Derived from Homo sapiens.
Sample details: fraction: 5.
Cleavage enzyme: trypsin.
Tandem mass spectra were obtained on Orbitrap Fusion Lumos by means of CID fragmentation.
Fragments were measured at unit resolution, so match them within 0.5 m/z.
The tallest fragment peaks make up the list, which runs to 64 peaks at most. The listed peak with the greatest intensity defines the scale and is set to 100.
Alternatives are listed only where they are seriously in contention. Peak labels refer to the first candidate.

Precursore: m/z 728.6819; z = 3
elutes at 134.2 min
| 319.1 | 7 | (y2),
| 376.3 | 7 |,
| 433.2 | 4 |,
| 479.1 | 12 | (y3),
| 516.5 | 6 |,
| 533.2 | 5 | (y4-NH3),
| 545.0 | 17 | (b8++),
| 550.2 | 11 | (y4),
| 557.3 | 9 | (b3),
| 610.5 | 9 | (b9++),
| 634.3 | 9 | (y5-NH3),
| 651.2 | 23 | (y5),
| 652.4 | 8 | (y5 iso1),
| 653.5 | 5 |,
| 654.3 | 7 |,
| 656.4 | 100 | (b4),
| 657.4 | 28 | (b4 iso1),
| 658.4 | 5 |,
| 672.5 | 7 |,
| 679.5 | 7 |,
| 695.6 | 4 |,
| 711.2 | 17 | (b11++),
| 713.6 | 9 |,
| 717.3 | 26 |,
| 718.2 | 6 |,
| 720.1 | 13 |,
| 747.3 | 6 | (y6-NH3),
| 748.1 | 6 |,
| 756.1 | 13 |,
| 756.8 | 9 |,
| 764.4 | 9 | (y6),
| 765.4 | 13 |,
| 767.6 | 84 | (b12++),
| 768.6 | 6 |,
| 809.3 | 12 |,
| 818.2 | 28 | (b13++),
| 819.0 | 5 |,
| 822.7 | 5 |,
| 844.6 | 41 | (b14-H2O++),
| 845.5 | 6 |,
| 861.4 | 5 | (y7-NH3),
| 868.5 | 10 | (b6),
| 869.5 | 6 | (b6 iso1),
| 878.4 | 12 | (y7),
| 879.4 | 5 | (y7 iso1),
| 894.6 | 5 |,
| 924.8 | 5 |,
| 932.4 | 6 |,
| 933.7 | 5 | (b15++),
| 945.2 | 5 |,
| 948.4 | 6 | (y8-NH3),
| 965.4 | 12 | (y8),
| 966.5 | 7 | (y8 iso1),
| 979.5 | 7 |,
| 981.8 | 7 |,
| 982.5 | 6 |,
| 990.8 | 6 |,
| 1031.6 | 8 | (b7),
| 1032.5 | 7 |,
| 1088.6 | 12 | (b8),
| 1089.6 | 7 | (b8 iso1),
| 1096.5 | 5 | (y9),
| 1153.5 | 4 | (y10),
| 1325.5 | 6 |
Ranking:
- [TMT6plex]-DVLVPDYGMSNLTAC[Carbamidomethyl]NW (0.99)
Elemental formula: C93[13C]4H147N22[15N]O30S2; Calculated monoisotopic mass: 2183.0230 Da; Mass error: +0.4 ppm; Matched intensity: 69%; Bond coverage: 12 of 16; From protein: Deubiquitinating protein VCPIP1 (VCPIP1, Q96JH7); Precursor neutral mass: 2183.024 Da; Termini: one end was not made by the enzyme; Stretches of unproven order: D1-L3, P5-D6, N16-W17